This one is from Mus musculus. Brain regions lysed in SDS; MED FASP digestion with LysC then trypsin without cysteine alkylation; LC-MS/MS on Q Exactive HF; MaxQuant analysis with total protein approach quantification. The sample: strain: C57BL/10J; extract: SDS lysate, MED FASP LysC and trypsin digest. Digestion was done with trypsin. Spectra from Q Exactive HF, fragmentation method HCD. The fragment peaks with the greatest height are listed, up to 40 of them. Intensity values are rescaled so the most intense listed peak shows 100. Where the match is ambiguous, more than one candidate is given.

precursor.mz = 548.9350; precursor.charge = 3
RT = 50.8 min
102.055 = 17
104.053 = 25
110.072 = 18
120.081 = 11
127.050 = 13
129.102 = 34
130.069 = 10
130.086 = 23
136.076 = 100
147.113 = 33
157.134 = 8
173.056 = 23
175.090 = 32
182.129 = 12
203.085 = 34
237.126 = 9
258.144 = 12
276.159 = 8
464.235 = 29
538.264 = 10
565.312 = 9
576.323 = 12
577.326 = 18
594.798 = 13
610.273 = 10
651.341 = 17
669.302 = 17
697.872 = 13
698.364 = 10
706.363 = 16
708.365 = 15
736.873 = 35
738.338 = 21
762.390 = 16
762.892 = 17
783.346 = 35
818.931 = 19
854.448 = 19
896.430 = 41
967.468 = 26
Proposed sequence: GDGNIRYYEISTEK (confidence 0.99)
Precursor error: +2.5 ppm | Matched intensity: 46% | Bonds covered: 8 of 13 | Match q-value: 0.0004 | Protein's organism: Mus musculus
Identified fragments: 147.113 [y1], 276.159 [y2], 464.235 [y4], 706.363 [y6], 594.798 [y9++], 651.341 [y10++], 708.365 [y11++], 736.873 [y12++], 173.056 [b2], 129.102 [y1-H2O], 130.086 [y1-NH3], 258.144 [y2-H2O], 130.069 [y2-NH3++], 102.055 [imm. E], 136.076 [imm. Y]